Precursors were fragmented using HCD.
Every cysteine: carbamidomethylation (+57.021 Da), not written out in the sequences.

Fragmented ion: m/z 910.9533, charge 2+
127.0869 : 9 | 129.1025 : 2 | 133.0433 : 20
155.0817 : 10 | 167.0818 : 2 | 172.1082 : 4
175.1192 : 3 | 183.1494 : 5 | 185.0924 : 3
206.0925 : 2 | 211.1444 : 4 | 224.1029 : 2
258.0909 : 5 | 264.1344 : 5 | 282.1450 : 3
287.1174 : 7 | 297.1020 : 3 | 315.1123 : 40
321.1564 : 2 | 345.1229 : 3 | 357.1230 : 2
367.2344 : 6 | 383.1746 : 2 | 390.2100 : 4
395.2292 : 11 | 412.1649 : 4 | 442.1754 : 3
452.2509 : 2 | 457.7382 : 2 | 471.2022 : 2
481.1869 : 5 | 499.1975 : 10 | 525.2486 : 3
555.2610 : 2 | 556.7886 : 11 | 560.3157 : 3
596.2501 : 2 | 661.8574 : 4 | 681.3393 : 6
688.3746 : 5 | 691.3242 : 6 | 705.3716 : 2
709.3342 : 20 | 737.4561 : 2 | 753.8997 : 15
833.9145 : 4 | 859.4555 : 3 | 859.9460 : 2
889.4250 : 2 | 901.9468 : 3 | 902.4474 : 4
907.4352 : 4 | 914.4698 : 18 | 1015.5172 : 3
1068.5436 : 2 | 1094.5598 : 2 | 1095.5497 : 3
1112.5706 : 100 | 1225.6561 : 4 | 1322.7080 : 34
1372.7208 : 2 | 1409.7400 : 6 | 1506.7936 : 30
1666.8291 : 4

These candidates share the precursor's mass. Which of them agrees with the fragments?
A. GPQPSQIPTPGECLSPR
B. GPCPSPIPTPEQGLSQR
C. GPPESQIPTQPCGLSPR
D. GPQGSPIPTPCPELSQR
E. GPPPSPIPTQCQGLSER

B, which is GPCPSPIPTPEQGLSQR. b and y ions matched in the spectrum: 4 for A, 25 for B, 10 for C, 6 for D and 4 for E.

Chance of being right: 99%
Identified fragments: {"127.0869": "a2", "133.0433": "immonium C(cam)", "155.0817": "b2", "167.0818": "PS-H2O internal", "175.1192": "y1", "183.1494": "PI-CO internal", "185.0924": "PS internal", "211.1444": "PI internal", "258.0909": "PC internal", "264.1344": "PSP-H2O internal", "282.1450": "PSP internal", "287.1174": "a3", "297.1020": "b3-H2O", "315.1123": "b3", "345.1229": "CPS internal", "390.2100": "y3", "395.2292": "PSPI internal", "412.1649": "b4", "442.1754": "PCPS internal", "457.7382": "y8^2+", "471.2022": "a5", "481.1869": "b5-H2O", "499.1975": "b5", "556.7886": "y10^2+", "560.3157": "y5", "596.2501": "b6", "661.8574": "y12^2+", "681.3393": "a7", "688.3746": "y6", "691.3242": "b7-H2O", "705.3716": "y13^2+", "709.3342": "b7", "753.8997": "y14^2+", "833.9145": "y15^2+", "889.4250": "b9-H2O", "901.9468": "parent-H2O^2+", "902.4474": "parent-NH3^2+", "907.4352": "b9", "914.4698": "y8", "1015.5172": "y9", "1094.5598": "y10-H2O", "1095.5497": "y10-NH3", "1112.5706": "y10", "1225.6561": "y11", "1322.7080": "y12", "1409.7400": "y13", "1506.7936": "y14", "1666.8291": "y15"}